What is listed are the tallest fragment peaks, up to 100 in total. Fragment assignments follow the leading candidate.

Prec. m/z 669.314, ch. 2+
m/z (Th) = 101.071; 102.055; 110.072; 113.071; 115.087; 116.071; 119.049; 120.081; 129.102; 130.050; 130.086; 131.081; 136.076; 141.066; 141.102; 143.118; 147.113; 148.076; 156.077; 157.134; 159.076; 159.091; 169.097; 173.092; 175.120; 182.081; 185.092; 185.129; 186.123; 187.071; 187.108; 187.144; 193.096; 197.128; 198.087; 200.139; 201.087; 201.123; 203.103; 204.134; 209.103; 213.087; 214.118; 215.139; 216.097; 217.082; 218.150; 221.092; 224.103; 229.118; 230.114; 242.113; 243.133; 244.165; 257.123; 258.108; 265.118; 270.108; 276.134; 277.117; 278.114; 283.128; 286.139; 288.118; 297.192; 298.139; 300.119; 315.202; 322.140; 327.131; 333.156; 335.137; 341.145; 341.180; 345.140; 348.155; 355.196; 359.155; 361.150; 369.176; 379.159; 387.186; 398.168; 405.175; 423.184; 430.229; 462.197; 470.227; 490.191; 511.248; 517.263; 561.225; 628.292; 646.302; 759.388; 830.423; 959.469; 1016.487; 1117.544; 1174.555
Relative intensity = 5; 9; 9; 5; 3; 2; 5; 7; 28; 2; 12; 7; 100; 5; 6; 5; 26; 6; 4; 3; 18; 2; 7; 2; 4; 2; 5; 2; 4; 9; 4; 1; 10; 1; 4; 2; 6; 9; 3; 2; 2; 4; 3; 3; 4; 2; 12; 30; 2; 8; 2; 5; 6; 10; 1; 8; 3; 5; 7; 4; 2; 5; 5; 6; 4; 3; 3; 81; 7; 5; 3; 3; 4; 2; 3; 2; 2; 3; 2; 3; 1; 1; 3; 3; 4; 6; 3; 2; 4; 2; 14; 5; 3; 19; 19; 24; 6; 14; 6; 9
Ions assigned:
147.11 → y1+ +K
218.15 → y2+ +A
315.20 → y3+ +P
430.23 → y4+ +D
517.26 → y5+ +S
646.30 → y6+ +E
759.39 → y7+ +L
830.42 → y8+ +A
959.47 → y9+ +E
1016.49 → y10+ +G
1117.54 → y11+ +T
1174.56 → y12+ +G
221.09 → b2+ +YG
322.14 → b3+ +T
379.16 → b4+ +G
129.10 → y1-H2O+
130.09 → y1-NH3+
200.14 → y2-H2O+
201.12 → y2-NH3+
297.19 → y3-H2O+
628.29 → y6-H2O+
361.15 → b4-H2O+
490.19 → b5-H2O+
561.23 → b6-H2O+
193.10 → a2+
131.08 → int. GT-CO
141.07 → int. GT-H2O
141.10 → int. PA-CO
157.13 → int. AL-CO
159.08 → int. GT
169.10 → int. PA
173.09 → int. EA-CO
185.09 → int. DP-CO
185.13 → int. AL
187.07 → int. GE
198.09 → int. GTG-H2O
201.09 → int. EA
213.09 → int. DP
215.14 → int. LE-CO
216.10 → int. GTG
217.08 → int. ES
243.13 → int. LE
258.11 → int. GEA
270.11 → int. TGE-H2O
288.12 → int. TGE
300.12 → int. SDP
345.14 → int. GTGE
359.16 → int. TGEA
102.06 → immonium E
136.08 → immonium Y
Suggested sequence: YGTGEALESDPAK
Confidence: 0.99
Formula: C57H88N14O23
Monoisotopic mass: 1336.6147 Da
Source protein: Titin isoform X1 (ttn.2, A0AC58GHF7)
Location: 24661-24673
Precursor neutral mass: 1336.613 Da

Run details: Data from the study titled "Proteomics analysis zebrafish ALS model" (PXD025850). Sampled organism(s): Danio rerio. Larvae lysed, TCA/acetone precipitation, urea, DTT reduction, iodoacetamide alkylation, trypsin digestion, C18 ZipTip cleanup; Easy-nLC II nanoLC on C18 column coupled to Q Exactive, data-dependent top17, 140 min gradient. The protein sample was treated with trypsin for digestion. What were the spectra measured on? Q Exactive.